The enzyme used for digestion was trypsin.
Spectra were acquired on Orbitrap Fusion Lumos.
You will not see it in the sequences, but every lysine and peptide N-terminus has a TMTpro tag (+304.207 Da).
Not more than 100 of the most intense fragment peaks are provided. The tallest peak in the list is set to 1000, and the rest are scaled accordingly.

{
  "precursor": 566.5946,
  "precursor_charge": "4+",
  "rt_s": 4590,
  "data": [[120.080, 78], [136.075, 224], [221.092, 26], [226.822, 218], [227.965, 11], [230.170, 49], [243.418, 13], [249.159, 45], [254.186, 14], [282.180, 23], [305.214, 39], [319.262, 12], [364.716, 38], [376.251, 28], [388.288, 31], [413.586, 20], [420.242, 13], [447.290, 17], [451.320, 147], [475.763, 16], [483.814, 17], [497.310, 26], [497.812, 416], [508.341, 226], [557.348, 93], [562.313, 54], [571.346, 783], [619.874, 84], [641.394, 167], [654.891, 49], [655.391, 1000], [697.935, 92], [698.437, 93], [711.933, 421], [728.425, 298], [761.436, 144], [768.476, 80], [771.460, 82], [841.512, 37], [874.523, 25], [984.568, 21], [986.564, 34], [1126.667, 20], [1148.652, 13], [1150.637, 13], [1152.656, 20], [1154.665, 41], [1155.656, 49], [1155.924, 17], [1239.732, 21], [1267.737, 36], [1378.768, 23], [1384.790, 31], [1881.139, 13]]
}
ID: AAN[Deamidated]KFPAIIYGGK (confident, 99%)
Modified residues: deamidation on N3 | Molecular formula: C88[13C]21H174N18[15N]6O26 | Calculated mass: 2262.3558 Da | Intensity explained: 72% | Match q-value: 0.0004 | Measured neutral mass: 2262.349 Da | Residues the ladder does not order: Y10-G11
Interpreted peaks: 120.080: imm(F), 136.075: imm(Y), 221.092: int. YG, 282.180: int. PAI, 305.214: cleaved tag, 364.716: y4++, 376.251: b1+, 447.290: b2+, 451.320: y1+, 497.812: b4++, 508.341: y2+, 562.313: b3+, 571.346: b5++, 619.874: b6++, 655.391: b7++, 711.933: b8++, 728.425: y4+, 768.476: b9++, 841.512: y5+